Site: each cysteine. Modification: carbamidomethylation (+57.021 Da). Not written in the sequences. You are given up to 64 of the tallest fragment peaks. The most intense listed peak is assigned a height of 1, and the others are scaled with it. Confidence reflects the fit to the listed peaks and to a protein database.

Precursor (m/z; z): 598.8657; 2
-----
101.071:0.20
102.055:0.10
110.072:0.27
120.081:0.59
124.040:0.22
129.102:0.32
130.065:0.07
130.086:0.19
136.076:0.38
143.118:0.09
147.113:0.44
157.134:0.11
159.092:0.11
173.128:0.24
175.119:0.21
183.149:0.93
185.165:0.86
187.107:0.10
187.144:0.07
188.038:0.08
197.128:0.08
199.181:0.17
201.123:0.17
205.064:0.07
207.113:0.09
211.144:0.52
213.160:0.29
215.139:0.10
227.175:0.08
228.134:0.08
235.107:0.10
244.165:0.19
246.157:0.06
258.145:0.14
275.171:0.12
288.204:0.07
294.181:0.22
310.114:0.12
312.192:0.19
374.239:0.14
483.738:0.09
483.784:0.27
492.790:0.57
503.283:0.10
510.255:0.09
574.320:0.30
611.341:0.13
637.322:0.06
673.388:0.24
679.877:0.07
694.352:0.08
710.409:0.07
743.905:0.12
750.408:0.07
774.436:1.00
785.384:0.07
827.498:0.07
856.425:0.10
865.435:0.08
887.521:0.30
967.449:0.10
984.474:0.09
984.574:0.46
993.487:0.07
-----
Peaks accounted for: 147.113 y1; 275.171 y2; 374.239 y3; 503.283 y4; 574.320 y5; 673.388 y6; 774.436 y7; 887.521 y8; 984.574 y9; 492.790 y9^2; 213.160 b2; 129.102 y1-H2O; 130.086 y1-NH3; 258.145 y2-NH3; 483.784 y9-H2O^2; 185.165 a2; 173.128 internal TV-CO; 183.149 internal LP-CO; 187.144 internal LT-CO; 197.128 internal LT-H2O; 201.123 internal TV; 211.144 internal LP; 215.139 internal LT; 228.134 internal VQ; 294.181 internal PLT-H2O; 312.192 internal PLT; 611.341 internal PLTVAE; 101.071 immonium Q; 102.055 immonium E
Sequences that fit:
#1 VLPLTVAEVQK	confident, 99%
Calculated monoisotopic mass: 1195.7176 Da | Error: -0.6 ppm | Bonds covered: 9 of 10 | Organism: Homo sapiens | Order not fixed by the main ion series: V1-L2

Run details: Species sampled: Homo sapiens. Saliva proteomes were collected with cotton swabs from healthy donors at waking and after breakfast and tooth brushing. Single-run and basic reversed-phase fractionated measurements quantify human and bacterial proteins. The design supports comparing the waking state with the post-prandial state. Sample details: material: saliva; clinical group: healthy; fraction: 7. The experiment used HCD for fragmentation.